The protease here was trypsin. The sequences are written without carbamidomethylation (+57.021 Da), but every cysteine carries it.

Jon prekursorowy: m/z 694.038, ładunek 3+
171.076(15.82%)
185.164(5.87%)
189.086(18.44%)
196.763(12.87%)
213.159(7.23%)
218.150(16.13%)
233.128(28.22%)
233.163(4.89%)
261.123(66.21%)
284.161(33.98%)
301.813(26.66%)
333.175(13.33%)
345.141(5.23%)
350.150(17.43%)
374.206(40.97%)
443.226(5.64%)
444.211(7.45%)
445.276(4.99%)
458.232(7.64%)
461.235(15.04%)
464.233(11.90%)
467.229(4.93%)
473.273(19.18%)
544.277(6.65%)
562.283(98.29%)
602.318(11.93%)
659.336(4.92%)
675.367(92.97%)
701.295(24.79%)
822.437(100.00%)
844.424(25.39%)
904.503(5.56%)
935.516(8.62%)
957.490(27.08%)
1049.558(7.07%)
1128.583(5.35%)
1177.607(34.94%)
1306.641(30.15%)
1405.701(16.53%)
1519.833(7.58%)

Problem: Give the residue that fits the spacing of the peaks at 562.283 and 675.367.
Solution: Observed 113.084, residue mass 113.084, matched to leucine or isoleucine (L/I).

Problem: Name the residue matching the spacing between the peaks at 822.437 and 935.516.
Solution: Spacing 113.079 -> leucine or isoleucine (L/I), residue mass 113.084.

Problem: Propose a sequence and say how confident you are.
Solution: STIPYIVEGANLFITQDAK
ID confidence: 0.99

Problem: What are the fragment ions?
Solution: b2-H2O = 171.076, internal IV-CO = 185.164, b2 = 189.086, internal IV = 213.159, y2 = 218.150, internal PY-CO = 233.128, internal PY = 261.123, b3-H2O = 284.161, y3 = 333.175, internal TQD = 345.141, internal IPY = 374.206, y4-H2O = 443.226, y4-NH3 = 444.211, y4 = 461.235, internal PYIV = 473.273, b5-H2O = 544.277, b5 = 562.283, internal PYIVE = 602.318, internal PYIVEG = 659.336, b6 = 675.367, y7 = 822.437, y8 = 935.516, y9 = 1049.558, y11 = 1177.607, y12 = 1306.641

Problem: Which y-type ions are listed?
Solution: y2, y3, y4, y7, y8, y9, y11 and y12.